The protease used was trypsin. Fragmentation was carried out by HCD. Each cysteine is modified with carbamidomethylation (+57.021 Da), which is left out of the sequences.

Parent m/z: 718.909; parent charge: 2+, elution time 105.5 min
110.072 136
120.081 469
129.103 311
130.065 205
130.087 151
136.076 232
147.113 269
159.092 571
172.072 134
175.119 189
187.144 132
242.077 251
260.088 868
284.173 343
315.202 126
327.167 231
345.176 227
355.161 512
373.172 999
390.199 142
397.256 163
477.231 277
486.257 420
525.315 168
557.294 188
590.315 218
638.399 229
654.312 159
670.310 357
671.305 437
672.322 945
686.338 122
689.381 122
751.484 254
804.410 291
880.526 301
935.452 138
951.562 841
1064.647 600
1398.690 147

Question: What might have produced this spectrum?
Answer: (carb)-DTILAELLQIHK, probability 99%

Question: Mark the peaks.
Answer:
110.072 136 imm(H)
120.081 469 ?
129.103 311 y1-H2O
130.065 205 ?
130.087 151 y1-NH3
136.076 232 ?
147.113 269 y1
159.092 571 ?
172.072 134 ?
175.119 189 ?
187.144 132 ?
242.077 251 b2-H2O
260.088 868 b2
284.173 343 y2
315.202 126 ?
327.167 231 ?
345.176 227 a3
355.161 512 b3-H2O
373.172 999 b3
390.199 142 ?
397.256 163 y3
477.231 277 ?
486.257 420 b4
525.315 168 y4
557.294 188 b5
590.315 218 ?
638.399 229 y5
654.312 159 ?
670.310 357 ?
671.305 437 ?
672.322 945 ?
686.338 122 b6
689.381 122 ?
751.484 254 y6
804.410 291 ?
880.526 301 y7
935.452 138 ?
951.562 841 y8
1064.647 600 y9
1398.690 147 ?

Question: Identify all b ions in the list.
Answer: b2, b3, b4, b5 and b6.

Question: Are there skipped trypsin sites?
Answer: Missed cleavages: none.

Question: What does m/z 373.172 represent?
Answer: The m/z 373.172 peak is b3, meaning the first 3 residues (DTI), charge 1+.